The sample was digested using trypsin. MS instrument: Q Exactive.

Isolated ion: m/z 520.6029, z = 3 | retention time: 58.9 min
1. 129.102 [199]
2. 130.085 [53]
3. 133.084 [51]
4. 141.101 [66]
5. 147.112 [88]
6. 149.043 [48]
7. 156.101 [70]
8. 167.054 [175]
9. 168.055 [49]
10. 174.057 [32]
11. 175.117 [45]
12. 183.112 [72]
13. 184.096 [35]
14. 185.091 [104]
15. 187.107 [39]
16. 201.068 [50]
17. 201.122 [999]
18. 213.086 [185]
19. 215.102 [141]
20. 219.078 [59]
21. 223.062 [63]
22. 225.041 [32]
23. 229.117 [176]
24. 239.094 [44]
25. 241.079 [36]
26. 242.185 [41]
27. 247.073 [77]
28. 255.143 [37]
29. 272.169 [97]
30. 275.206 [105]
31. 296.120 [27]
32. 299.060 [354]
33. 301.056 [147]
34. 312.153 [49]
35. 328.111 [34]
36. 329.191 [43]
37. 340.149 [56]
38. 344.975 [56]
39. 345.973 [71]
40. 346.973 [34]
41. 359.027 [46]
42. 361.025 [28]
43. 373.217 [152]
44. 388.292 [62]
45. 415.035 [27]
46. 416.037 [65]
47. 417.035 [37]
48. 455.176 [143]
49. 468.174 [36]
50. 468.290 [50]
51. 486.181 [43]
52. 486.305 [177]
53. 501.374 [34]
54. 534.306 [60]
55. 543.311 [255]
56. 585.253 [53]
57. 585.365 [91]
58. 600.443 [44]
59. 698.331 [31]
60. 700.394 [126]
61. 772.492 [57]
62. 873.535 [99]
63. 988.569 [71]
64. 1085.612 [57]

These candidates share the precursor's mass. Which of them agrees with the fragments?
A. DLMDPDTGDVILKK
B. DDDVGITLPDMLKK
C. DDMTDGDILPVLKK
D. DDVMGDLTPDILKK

Result: A, DLMDPDTGDVILKK. How many b and y ions match? 11 for A, 3 for B, 3 for C and 4 for D.

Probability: 99%
Fragment ions: 201.12: a2, 543.31: y10^2+, 129.10: y1-H2O, 229.12: b2, 275.21: y2, 873.54: y8, 147.11: y1, 988.57: y9, 388.29: y3, 534.31: y10-H2O^2+, 1085.61: y10, 772.49: y7, 130.09: y1-NH3, 600.44: y5, 486.18: internal PDTGD, 501.37: y4, 328.11: internal DPD